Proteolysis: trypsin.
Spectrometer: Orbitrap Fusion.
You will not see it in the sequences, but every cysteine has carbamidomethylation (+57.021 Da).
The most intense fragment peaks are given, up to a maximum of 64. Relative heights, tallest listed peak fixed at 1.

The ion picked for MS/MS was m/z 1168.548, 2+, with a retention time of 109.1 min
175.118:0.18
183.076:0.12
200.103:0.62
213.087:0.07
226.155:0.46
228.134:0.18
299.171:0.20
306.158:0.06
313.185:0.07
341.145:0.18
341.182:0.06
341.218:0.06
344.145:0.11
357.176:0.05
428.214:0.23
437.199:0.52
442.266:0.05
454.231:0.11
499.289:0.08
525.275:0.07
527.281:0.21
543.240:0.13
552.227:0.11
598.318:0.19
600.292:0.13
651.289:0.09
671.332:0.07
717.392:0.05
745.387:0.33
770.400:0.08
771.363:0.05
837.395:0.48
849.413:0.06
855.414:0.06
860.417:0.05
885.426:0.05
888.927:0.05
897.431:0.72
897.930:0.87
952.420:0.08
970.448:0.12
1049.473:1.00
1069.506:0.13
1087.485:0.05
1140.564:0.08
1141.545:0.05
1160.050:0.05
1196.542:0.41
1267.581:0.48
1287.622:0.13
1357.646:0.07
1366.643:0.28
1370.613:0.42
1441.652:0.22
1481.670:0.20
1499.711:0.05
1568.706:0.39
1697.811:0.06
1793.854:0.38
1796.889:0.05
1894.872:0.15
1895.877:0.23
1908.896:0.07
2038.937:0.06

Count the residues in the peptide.
A total of 21 residues.

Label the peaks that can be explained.
y1 175.118, b2-NH3 183.076, b2 200.103, DP internal 213.087, PK internal 226.155, QV internal 228.134, b3 299.171, y2 306.158, PKS internal 313.185, DPK internal 341.182, VED internal 344.145, QVE internal 357.176, b4 428.214, y3 437.199, PKSDV internal 527.281, b5 543.240, y4 552.227, PKSDVA internal 598.318, y5 651.289, y7 837.395, b8 855.414, y16++ 897.431, y16++ isotope 897.930, y8 952.420, b9 970.448, y9 1049.473, b10 1069.506, y10 1196.542, y11 1267.581, b12 1287.622, y12 1366.643, y13 1481.670, b14 1499.711, y14 1568.706, y16 1793.854, y17 1908.896

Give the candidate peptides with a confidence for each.
1) AQVEDPKSDVAFPDSVVDMMR (0.99)

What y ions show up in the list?
y1, y2, y3, y4, y5, y7, y8, y9, y10, y11, y12, y13, y14, y16 and y17.

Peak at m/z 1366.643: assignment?
Identity of m/z 1366.643: y12 - the last 12 residues (VAFPDSVVDMMR), charge 1+.